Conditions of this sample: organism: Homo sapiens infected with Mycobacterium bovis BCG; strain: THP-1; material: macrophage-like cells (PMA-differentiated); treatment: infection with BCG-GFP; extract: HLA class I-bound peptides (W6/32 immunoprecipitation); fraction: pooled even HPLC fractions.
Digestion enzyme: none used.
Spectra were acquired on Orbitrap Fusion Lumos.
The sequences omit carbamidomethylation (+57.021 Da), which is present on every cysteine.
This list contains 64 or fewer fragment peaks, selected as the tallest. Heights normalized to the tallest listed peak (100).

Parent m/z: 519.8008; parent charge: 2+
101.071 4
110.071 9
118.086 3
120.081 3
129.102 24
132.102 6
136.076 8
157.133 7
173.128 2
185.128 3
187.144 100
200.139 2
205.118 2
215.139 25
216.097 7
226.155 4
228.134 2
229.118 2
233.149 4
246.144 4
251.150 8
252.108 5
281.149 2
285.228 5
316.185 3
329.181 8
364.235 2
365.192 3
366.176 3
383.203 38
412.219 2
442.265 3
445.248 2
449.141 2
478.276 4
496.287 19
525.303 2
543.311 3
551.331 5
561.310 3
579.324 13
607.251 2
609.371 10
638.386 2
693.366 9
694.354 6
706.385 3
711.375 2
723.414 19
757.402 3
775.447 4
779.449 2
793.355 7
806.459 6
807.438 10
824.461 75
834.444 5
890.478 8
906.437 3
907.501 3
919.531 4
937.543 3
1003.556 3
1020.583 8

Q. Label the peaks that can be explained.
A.
132.102  y1
246.144  y2
383.203  y3
496.287  y4
609.371  y5
723.414  y6
824.461  y7
937.543  y8
215.139  b2
316.185  b3
543.311  b5
907.501  b8
228.134  y2-H2O
229.118  y2-NH3
365.192  y3-H2O
366.176  y3-NH3
478.276  y4-H2O
706.385  y6-NH3
806.459  y7-H2O
807.438  y7-NH3
919.531  y8-H2O
412.219  b4-H2O
525.303  b5-H2O
638.386  b6-H2O
775.447  b7-H2O
890.478  b8-NH3
445.248  b8-H2O^2+
187.144  a2
216.097  TN internal
251.150  IH internal
252.108  HN internal
329.181  LTN internal
364.235  IIH internal
442.265  LTNI internal
110.071  imm. H

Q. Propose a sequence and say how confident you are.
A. {"TLTNIIHNL": 0.99}

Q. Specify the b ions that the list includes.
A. b2, b3, b5 and b8.